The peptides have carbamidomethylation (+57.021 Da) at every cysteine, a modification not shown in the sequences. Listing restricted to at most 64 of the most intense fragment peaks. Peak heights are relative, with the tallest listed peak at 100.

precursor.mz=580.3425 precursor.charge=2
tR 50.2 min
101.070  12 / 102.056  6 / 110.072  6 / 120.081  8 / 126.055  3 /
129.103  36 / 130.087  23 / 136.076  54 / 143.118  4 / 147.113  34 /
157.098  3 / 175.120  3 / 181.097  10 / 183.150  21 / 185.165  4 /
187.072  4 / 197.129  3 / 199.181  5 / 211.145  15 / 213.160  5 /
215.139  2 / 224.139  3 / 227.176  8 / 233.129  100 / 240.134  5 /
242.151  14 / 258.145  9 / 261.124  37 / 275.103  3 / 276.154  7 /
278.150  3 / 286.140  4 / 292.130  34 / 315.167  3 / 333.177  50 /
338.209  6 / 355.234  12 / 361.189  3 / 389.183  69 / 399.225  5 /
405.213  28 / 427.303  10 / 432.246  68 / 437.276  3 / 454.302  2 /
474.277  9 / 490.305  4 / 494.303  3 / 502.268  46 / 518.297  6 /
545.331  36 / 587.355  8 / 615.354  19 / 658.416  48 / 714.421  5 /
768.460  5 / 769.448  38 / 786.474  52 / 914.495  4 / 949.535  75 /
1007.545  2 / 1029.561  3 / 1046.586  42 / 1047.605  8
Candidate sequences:
1. IPYQLIVGEK: 99%
Modifications: none | Elemental formula: C55H90N12O15 | Calculated mass: 1158.6649 Da | Explained intensity: 91% | Backbone bonds with an ion: 9 of 9 | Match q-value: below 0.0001 | Measured neutral mass: 1158.670 Da
Ions assigned:
101.070  12 = imm(Q) / 102.056  6 = imm(E) / 110.072  6 = ? / 120.081  8 = ? / 126.055  3 = ? /
129.103  36 = y1-H2O / 130.087  23 = y1-NH3 / 136.076  54 = imm(Y) / 143.118  4 = ? / 147.113  34 = y1 /
157.098  3 = int VG / 175.120  3 = ? / 181.097  10 = ? / 183.150  21 = a2 / 185.165  4 = int IV-CO /
187.072  4 = int GE / 197.129  3 = ? / 199.181  5 = int LI-CO / 211.145  15 = b2 / 213.160  5 = int IV /
215.139  2 = ? / 224.139  3 = ? / 227.176  8 = int LI / 233.129  100 = int PY-CO / 240.134  5 = ? /
242.151  14 = int QL / 258.145  9 = y2-H2O / 261.124  37 = int PY / 275.103  3 = ? / 276.154  7 = y2 /
278.150  3 = ? / 286.140  4 = int VGE / 292.130  34 = int YQ / 315.167  3 = y3-H2O / 333.177  50 = y3 /
338.209  6 = ? / 355.234  12 = int QLI / 361.189  3 = ? / 389.183  69 = int PYQ / 399.225  5 = int IVGE /
405.213  28 = int YQL / 427.303  10 = ? / 432.246  68 = y4 / 437.276  3 = ? / 454.302  2 = int QLIV /
474.277  9 = ? / 490.305  4 = ? / 494.303  3 = ? / 502.268  46 = b4 / 518.297  6 = int YQLI /
545.331  36 = y5 / 587.355  8 = a5 / 615.354  19 = b5 / 658.416  48 = y6 / 714.421  5 = int PYQLIV /
768.460  5 = y7-H2O / 769.448  38 = y7-NH3 / 786.474  52 = y7 / 914.495  4 = ? / 949.535  75 = y8 /
1007.545  2 = ? / 1029.561  3 = y9-NH3 / 1046.586  42 = y9 / 1047.605  8 = ?

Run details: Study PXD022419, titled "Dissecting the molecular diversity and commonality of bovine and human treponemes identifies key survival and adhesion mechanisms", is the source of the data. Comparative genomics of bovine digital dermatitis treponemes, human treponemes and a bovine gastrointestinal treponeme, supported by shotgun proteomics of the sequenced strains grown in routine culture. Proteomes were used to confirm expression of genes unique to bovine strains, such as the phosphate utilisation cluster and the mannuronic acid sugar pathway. Sample conditions: material: cell pellet. Digestion of the proteins employed trypsin. Data acquired on Q Exactive.